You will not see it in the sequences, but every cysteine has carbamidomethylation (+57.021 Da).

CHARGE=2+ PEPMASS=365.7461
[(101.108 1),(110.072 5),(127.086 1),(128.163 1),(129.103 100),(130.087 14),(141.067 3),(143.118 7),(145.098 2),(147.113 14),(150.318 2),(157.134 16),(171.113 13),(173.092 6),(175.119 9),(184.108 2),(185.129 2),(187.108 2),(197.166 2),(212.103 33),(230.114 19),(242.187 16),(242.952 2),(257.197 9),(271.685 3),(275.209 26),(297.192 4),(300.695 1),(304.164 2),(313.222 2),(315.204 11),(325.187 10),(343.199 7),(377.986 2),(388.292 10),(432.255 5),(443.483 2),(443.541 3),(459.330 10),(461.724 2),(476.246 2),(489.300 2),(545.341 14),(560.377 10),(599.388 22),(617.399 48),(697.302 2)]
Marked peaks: 147.113 is y1, 275.209 is y2, 388.292 is y3, 459.330 is y4, 560.377 is y5, 617.399 is y6, 171.113 is b2, 343.199 is b4, 129.103 is y1-H2O, 130.087 is y1-NH3, 257.197 is y2-H2O, 271.685 is y5-H2O++, 599.388 is y6-H2O, 325.187 is b4-H2O, 143.118 is a2, 315.204 is a4, 145.098 is int(TA-CO), 157.134 is int(AL-CO), 173.092 is int(TA), 185.129 is int(AL), 212.103 is int(GTA-H2O), 230.114 is int(GTA), 242.187 is int(LK), 313.222 is int(ALK), 101.108 is Imm-K
Proposed sequence: LGTALKK - very strong, 99%
Formula: C33H63N9O9
Calculated monoisotopic mass: 729.4749 Da
Error: +3.8 ppm
Share of listed intensity explained: 86%
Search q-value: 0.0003
Stretches of unproven order: none

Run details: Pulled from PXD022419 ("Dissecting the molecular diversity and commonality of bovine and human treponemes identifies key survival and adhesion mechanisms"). Sample conditions: material: cell pellet. Proteolysis was carried out with trypsin. These spectra were measured on Q Exactive.